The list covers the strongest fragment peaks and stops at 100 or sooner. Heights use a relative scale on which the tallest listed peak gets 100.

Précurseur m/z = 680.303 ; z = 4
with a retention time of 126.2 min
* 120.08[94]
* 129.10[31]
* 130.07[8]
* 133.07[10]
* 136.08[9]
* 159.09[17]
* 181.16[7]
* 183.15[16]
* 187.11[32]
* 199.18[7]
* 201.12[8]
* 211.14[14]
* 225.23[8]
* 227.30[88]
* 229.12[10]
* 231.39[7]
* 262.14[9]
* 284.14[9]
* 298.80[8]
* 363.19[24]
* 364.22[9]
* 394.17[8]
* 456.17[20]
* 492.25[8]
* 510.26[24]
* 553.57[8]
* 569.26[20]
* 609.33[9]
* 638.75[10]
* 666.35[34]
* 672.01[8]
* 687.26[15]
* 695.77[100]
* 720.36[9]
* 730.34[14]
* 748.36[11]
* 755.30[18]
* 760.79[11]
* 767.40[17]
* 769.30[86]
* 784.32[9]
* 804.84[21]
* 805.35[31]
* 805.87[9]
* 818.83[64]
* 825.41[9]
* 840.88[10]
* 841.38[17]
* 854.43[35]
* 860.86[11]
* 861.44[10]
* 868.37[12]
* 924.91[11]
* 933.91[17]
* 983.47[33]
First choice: NPEDIPWGEAGADFVVESTGVFTDK with a calcium ion in place of two protons (+37.947 Da) (unlocalised)
Probability correct: 0.90
Precursor neutral mass: 2717.183 Da
Assigned peaks: 262.14 -> y2; 363.19 -> y3; 510.26 -> y4; 609.33 -> y5; 666.35 -> y6; 767.40 -> y7; 854.43 -> y8; 983.47 -> y9; 840.88 -> y16++; 933.91 -> y18++; 456.17 -> b4; 569.26 -> b5; 129.10 -> y1-H2O; 492.25 -> y4-H2O; 924.91 -> y18-H2O++; 120.08 -> imm F; 159.09 -> imm W; 841.38 -> y16++ iso1

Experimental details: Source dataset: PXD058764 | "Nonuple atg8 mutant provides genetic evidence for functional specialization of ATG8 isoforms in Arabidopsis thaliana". The sample originates from Arabidopsis thaliana. The sample: strain: Col-0; material: seedlings, 7-day-old; extract: streptavidin pull-down of biotinylated proteins, on-bead trypsin digest. The protease used was trypsin. MS/MS on Orbitrap Exploris 480, fragmentation by HCD.